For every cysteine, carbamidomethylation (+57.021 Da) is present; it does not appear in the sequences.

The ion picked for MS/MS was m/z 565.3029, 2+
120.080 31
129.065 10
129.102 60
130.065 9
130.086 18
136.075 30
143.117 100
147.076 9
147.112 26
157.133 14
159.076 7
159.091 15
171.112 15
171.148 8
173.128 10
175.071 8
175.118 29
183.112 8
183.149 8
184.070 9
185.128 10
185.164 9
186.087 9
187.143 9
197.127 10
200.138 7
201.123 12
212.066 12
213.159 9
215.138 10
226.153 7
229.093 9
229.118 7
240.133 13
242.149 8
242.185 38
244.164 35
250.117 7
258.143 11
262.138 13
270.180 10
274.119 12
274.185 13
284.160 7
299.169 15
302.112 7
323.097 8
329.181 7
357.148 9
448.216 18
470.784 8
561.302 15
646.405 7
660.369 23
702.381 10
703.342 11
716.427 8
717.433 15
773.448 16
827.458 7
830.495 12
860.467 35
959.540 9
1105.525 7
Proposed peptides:
1) NNQIVLWDK 99%
Bond coverage: 7 of 8 | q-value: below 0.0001 | Source protein: Signal peptidase complex subunit 3 (PHATR_18533, B5Y4T0) | Measured neutral mass: 1128.591 Da
Explained peaks:
m/z 129.102: y1-H2O
m/z 147.112: y1
m/z 660.369: y5
m/z 448.216: y3
m/z 130.086: y1-NH3
m/z 773.448: y6
m/z 159.091: immonium W
m/z 561.302: y4
m/z 262.138: y2
m/z 212.066: b2-NH3
m/z 357.148: b3
m/z 229.093: b2

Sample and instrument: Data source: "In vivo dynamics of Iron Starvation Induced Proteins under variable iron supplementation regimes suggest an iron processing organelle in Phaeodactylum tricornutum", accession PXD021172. Material from Phaeodactylum tricornutum was analysed. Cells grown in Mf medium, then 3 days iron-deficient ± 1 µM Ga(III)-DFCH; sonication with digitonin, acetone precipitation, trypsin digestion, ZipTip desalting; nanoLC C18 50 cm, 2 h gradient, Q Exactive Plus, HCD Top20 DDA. Sample details: material: cells. Digestion protease: trypsin. The mass spectrometer was Q Exactive Plus.